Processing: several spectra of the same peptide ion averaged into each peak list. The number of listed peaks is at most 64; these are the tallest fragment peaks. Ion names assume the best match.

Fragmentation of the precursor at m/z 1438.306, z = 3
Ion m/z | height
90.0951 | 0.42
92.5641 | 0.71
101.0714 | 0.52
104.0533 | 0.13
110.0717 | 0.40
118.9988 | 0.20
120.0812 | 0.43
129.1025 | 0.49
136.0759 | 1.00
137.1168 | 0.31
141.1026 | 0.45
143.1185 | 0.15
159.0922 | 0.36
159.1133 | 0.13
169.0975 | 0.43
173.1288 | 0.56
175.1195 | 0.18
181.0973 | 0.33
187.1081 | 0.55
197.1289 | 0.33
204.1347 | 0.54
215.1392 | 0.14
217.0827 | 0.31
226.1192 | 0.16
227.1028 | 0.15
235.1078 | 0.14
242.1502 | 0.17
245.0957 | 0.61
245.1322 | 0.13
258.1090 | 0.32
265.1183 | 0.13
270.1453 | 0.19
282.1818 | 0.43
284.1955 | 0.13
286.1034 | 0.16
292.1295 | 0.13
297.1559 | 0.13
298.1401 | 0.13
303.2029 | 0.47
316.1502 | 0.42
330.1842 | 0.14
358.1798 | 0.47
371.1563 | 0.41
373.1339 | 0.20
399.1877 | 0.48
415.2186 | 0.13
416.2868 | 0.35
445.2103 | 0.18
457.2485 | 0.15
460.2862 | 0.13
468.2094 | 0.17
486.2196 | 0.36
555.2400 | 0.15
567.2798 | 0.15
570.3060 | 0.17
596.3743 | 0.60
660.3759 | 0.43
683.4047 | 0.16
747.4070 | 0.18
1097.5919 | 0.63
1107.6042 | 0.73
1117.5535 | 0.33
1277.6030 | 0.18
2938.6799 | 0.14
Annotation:
- imm. Y, 136.0759
- y6-CH4SO, 596.3743
- b2, 187.1081
- y2, 204.1347
- imm. Q, 101.0714
- y1-H2O, 129.1025
- y3, 303.2029
- PM(ox)I internal, 358.1798
- b3-H2O, 282.1818
- imm. F, 120.0812
- y6, 660.3759
- b2-H2O, 169.0975
- SID internal, 316.1502
- y4, 416.2868
- SPM(ox)I internal, 445.2103
- y7, 747.4070
- y7-CH4SO, 683.4047
- PM(ox)IV internal, 457.2485
- SID-H2O internal, 298.1401
- imm. M, 104.0533
- a2, 159.1133
- b4, 415.2186
Call: VSIDTSSLQYENDDLMRPDFNN(deam)DDYAIAC(cam)CVSPM(ox)IVGK
Assignment confidence: 0.20
Other candidates: VSIDTSSLQYENDDLMRPDFN(deam)NDDYAIAC(cam)CVSPM(ox)IVGK 0.20; VSIDTSSLQYEN(deam)DDLMRPDFNNDDYAIAC(cam)CVSPM(ox)IVGK 0.20; anything else 0.40
Too few site-determining ions to place the modification firmly.

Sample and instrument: The sample comes from Escherichia coli. Fragmentation was carried out by HCD.